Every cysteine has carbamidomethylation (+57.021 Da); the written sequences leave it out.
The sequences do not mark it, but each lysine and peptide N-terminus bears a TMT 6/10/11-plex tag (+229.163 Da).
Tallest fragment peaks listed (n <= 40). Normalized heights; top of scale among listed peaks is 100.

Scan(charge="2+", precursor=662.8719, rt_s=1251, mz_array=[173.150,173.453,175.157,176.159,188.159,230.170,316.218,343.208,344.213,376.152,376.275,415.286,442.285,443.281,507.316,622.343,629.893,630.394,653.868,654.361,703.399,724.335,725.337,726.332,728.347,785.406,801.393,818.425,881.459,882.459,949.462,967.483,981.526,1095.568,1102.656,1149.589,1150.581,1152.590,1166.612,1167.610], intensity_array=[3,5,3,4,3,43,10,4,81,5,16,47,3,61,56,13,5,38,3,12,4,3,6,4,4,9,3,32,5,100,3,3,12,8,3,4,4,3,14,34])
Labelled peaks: whole tag at 230.170, a1 at 316.218, b1 at 344.213, internal PYD at 376.152, y1 at 376.275, a2 at 415.286, b2 at 443.281, y2 at 507.316, y3 at 622.343, precursor-H2O 2+ at 653.868, precursor-NH3 2+ at 654.361, b4 at 703.399, y4 at 785.406, b5-NH3 at 801.393, b5 at 818.425, y5 at 882.459, b6 at 949.462, y6 at 981.526
Peptide: NVPYDMK
Posterior probability: 0.99
Also possible: n/a
Molecular formula: C54[13C]8H99N11[15N]2O16S
Calculated mass: 1323.7263 Da
Matched intensity: 76%
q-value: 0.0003
Residues whose order the peaks leave open: none

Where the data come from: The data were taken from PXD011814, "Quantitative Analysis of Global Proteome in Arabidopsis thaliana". Biological source: Arabidopsis thaliana. Recorded for this sample: material: seedling. Digestion was done with trypsin. These are HCD spectra acquired on Q Exactive.